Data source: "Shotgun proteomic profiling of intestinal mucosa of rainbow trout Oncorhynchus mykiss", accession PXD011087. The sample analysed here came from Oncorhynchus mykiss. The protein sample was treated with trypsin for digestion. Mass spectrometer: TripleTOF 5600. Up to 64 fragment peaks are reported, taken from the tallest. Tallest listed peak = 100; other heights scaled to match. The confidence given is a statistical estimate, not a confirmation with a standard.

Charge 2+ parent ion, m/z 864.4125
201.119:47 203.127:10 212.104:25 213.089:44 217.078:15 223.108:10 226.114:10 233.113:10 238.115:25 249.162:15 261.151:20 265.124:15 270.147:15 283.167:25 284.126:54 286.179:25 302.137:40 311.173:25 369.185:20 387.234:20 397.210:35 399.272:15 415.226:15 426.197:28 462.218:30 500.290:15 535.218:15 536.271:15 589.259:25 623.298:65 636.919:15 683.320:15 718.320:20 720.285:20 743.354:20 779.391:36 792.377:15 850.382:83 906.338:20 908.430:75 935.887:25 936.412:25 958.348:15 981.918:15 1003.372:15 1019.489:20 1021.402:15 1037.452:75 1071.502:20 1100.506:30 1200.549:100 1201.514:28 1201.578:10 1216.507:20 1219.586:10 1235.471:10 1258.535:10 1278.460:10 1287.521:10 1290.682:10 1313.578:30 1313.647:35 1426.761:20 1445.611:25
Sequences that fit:
- ETALLYEEGVSSTSNK, high, 90%
Modified residues: none
Formula: C73H118N18O30
Monoisotopic mass: 1726.8261 Da
Precursor mass error: -9.1 ppm
Intensity explained: 36%
Bonds covered: 8 of 15
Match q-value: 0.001
Measured neutral mass: 1726.810 Da
Fragment matches: [(261.151, "y(2)"), (536.271, "y(5)"), (623.298, "y(6)"), (779.391, "y(8)"), (908.430, "y(9)"), (1200.549, "y(11)"), (1313.647, "y(12)"), (302.137, "b(3)"), (415.226, "b(4)"), (1019.489, "y(10)-H2O"), (213.089, "b(2)-H2O"), (284.126, "b(3)-H2O"), (397.210, "b(4)-H2O"), (286.179, "int TAL")]